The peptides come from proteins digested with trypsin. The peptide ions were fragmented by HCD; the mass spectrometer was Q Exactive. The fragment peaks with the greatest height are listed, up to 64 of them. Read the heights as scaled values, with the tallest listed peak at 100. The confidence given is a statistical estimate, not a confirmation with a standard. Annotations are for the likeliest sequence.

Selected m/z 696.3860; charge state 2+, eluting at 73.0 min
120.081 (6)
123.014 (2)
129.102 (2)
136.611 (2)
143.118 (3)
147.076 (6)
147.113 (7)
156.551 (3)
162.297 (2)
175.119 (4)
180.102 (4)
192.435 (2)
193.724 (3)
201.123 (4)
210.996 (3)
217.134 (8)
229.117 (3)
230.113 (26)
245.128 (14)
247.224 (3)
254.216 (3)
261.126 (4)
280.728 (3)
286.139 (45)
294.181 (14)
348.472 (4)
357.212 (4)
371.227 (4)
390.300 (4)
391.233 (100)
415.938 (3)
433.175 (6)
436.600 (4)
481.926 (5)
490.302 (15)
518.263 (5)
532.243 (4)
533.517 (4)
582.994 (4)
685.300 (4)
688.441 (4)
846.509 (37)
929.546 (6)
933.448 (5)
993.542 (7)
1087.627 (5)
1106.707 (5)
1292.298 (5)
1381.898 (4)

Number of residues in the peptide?
A total of 13 residues.

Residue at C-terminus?
Lysine, symbol K.

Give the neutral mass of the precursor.
A neutral mass of 1390.757 Da follows from (m/z − 1.00728) × 2.

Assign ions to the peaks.
- y1 +K, 147.113
- y2 +F, 294.181
- y3 +P, 391.233
- y4 +V, 490.302
- y6 +VV, 688.441
- y8 +GT, 846.509
- y9 +M[+15.9949], 993.542
- b3 +IGD, 286.139
- y1-H2O, 129.102
- y9-CH4SO, 929.546
- a2, 143.118
- internal TV, 201.123
- internal PF-CO, 217.134
- internal DL, 229.117
- internal PF, 245.128
- internal LM[+15.9949], 261.126
- internal GTVV, 357.212
- internal GDLM[+15.9949], 433.175
- imm(F), 120.081

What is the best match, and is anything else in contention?
IGDLM[+15.9949]GTVVVPFK
Confidence: 0.99